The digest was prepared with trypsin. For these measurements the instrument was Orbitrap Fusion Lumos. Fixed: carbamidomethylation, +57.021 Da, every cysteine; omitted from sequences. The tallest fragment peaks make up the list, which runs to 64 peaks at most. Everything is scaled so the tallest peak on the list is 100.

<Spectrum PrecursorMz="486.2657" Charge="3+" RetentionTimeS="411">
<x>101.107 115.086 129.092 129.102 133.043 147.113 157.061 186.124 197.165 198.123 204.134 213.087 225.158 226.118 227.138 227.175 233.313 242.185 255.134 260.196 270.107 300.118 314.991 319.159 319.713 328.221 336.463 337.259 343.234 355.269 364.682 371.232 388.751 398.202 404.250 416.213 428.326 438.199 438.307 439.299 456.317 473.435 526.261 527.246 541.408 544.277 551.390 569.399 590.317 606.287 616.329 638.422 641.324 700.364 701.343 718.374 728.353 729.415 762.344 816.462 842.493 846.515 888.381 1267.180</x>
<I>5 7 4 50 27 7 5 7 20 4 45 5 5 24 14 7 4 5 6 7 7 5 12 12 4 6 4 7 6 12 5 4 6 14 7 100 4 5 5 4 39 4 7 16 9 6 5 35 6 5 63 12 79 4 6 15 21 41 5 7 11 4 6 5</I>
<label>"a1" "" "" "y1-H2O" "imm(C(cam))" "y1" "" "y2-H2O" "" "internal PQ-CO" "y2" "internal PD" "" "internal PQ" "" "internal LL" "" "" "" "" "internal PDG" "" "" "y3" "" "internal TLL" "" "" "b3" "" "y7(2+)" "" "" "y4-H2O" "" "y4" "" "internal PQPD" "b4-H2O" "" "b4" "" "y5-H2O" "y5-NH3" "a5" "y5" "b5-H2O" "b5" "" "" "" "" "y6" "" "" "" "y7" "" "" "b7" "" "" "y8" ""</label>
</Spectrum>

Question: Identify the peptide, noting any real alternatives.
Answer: KTLLLCSPQPDGK
Chance of being right: 0.95
Lower-ranked matches: none

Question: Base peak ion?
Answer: For m/z 416.213, the assignment is y4: the last 4 residues (PDGK), charge 1+.

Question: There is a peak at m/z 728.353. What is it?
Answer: m/z 728.353 is assigned as y7, that is, the last 7 residues (SPQPDGK), charge 1+.

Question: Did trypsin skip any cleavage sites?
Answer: Missed cleavages: 1; C-terminal to K1.

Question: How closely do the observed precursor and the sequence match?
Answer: Calculation gives m/z 486.2658, hence an error of -0.2 ppm.